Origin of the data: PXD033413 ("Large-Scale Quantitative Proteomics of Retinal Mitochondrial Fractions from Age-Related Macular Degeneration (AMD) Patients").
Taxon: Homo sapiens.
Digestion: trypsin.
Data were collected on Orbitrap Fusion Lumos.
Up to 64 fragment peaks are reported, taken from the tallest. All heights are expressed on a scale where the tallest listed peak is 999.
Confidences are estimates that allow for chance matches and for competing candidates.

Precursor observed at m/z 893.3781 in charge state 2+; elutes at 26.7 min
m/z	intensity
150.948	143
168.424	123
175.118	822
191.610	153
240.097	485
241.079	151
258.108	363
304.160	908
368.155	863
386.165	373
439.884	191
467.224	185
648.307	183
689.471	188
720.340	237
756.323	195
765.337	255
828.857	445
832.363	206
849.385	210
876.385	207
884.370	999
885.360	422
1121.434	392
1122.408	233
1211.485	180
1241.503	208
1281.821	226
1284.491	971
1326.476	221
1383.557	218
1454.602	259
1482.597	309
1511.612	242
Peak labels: 175.118 [y1] | 304.160 [y2] | 720.340 [y5] | 849.385 [y6] | 828.857 [y12++] | 258.108 [b2] | 386.165 [b3] | 1482.597 [b11] | 832.363 [y6-NH3] | 1121.434 [y8-NH3] | 1284.491 [y9-NH3] | 1383.557 [y10-NH3] | 1511.612 [y11-NH3] | 240.097 [b2-H2O] | 241.079 [b2-NH3] | 368.155 [b3-H2O] | 467.224 [b4-H2O] | 1454.602 [a11] | 884.370 [prec-H2O++]
Peptide matches:
1. EQQVYC(cam)EEMREER, 0.99
Mods: carbamidomethylation on C6; Formula: C71H112N22O28S2; Error: -2.3 ppm; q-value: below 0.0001; Source protein: Mitofusin-2 (MFN2, O95140); Location: 385-397; Species: Homo sapiens; Order not fixed by the main ion series: V4-E7, M9-E11